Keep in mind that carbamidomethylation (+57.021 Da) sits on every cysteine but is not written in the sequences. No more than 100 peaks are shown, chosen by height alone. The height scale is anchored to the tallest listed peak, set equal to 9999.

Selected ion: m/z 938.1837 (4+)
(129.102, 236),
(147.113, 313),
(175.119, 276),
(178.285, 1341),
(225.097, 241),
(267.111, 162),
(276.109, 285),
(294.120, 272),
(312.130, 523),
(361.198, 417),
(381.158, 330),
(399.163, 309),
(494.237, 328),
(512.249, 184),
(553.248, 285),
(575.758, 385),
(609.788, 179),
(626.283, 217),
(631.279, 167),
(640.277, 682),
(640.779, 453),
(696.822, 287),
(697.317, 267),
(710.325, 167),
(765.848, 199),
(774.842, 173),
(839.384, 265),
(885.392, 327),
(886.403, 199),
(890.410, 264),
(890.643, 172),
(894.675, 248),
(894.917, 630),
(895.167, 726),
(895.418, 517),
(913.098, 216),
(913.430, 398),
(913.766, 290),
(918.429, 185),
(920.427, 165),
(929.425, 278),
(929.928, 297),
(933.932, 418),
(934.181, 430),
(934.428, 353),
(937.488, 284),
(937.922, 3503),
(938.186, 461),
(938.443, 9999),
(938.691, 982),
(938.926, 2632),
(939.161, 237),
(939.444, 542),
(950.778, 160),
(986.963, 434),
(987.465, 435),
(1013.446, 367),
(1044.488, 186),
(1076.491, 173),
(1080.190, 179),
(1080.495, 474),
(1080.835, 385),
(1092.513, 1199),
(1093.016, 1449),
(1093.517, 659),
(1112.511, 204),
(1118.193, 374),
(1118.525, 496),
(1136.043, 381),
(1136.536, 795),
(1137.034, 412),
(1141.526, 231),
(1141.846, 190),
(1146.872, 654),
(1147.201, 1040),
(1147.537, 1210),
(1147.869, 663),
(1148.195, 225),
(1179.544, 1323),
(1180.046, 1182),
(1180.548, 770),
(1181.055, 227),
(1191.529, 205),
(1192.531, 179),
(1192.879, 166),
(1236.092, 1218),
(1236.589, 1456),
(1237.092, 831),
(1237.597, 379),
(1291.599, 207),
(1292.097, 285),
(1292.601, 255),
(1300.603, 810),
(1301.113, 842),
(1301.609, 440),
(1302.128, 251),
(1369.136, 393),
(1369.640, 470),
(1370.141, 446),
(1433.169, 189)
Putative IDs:
1. SSHSICNVQHELSSPNPAQKESREENWQEWR (prob. 99%)
Modified residues: only the fixed ones | Error: +0.5 ppm | Bond coverage: 16 of 30 | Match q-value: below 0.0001 | Source protein: G kinase-anchoring protein 1 (Gkap1, Q9JMB0) | Protein's organism: Mus musculus | Precursor neutral mass: 3748.706 Da | Stretches of unproven order: S1-H3, C6-V8, P15-N16, P17-K20, S22-E25, N26-E29
Fragment annotation:
m/z 175.119: y1
m/z 225.097: internal-SH
m/z 267.111: internal-HE
m/z 294.120: b3-18
m/z 312.130: b3
m/z 361.198: y2
m/z 381.158: b4-18
m/z 399.163: b4
m/z 494.237: b5-18
m/z 512.249: b5
m/z 575.758: b10^2
m/z 631.279: b11-18^2
m/z 640.277: b11^2
m/z 640.779: b11^2 iso1
m/z 696.822: b12^2
m/z 697.317: b12^2 iso1
m/z 710.325: y10^2
m/z 765.848: y11-18^2
m/z 774.842: y11^2
m/z 885.392: b8
m/z 886.403: b8 iso1
m/z 913.098: y22^3
m/z 913.430: y22^3 iso1
m/z 913.766: y22^3 iso2
m/z 918.429: y6
m/z 929.425: b17-17^2
m/z 929.928: b17-17^2 iso1
m/z 933.932: precursor-17^4
m/z 934.181: precursor-17^4 iso1
m/z 934.428: precursor-17^4 iso2
m/z 938.186: precursor^4
m/z 986.963: y15^2
m/z 987.465: y15^2 iso1
m/z 1013.446: b9
m/z 1092.513: y17^2
m/z 1093.016: y17^2 iso1
m/z 1093.517: y17^2 iso2
m/z 1136.043: y18^2
m/z 1136.536: y18^2 iso1
m/z 1137.034: y18^2 iso2
m/z 1146.872: y28^3
m/z 1147.201: y28^3 iso1
m/z 1147.537: y28^3 iso2
m/z 1147.869: y28^3 iso3
m/z 1179.544: y19^2
m/z 1180.046: y19^2 iso1
m/z 1180.548: y19^2 iso2
m/z 1181.055: y19^2 iso3
m/z 1236.092: y20^2
m/z 1236.589: y20^2 iso1
m/z 1237.092: y20^2 iso2
m/z 1237.597: y20^2 iso3
m/z 1291.599: y21-18^2
m/z 1292.097: y21-18^2 iso1
m/z 1292.601: y21-18^2 iso2
m/z 1300.603: y21^2
m/z 1301.113: y21^2 iso1
m/z 1301.609: y21^2 iso2
m/z 1369.136: y22^2
m/z 1369.640: y22^2 iso1
m/z 1370.141: y22^2 iso2
m/z 1433.169: y23^2

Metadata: The sample is from Mus musculus. The sample: material: chromatoid body from testis; genotype: control (Smg6 floxed, Ngn3-Cre negative); extract: DDX4 immunoprecipitation (chromatoid body isolation). Digest: trypsin. Fragmentation was carried out by HCD, with LTQ Orbitrap Elite as the instrument.